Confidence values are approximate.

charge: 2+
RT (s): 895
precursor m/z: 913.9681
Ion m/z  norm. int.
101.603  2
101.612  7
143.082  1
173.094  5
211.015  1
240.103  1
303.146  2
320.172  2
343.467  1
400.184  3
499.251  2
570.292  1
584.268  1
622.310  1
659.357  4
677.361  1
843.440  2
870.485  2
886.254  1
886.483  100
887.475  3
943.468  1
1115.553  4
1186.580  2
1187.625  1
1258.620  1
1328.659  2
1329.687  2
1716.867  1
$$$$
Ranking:
  AAEQVAAAPSHPLPAENPG - 90%
Intensity explained: 13% | Bonds covered: 8 of 18 | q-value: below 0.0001 | Source protein: Late competence development protein ComFB (DEACI_1335, A0A8S0W2U2) | Location: 78-96 | Precursor neutral mass: 1825.922 Da | Order not fixed by the main ion series: E3-Q4, P9-L13, P14-N17, P18-G19
Identified fragments:
- b2, 143.082
- y2, 173.094
- b4, 400.184
- b5, 499.251
- b6, 570.292
- y6, 584.268
- y11, 1115.553
- y12, 1186.580
- y14, 1328.659

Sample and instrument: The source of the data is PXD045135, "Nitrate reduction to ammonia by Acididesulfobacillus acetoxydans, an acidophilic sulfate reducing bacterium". Source species: Acididesulfobacillus acetoxydans. Sample conditions: strain: DSM 29876; material: cells; medium: anoxic basal medium with glycerol and yeast extract; time: mid-exponential phase; treatment: nitrate as electron acceptor (20 mM nitrate). Digested with trypsin. Instrument: Orbitrap Exploris 480; fragmentation: HCD.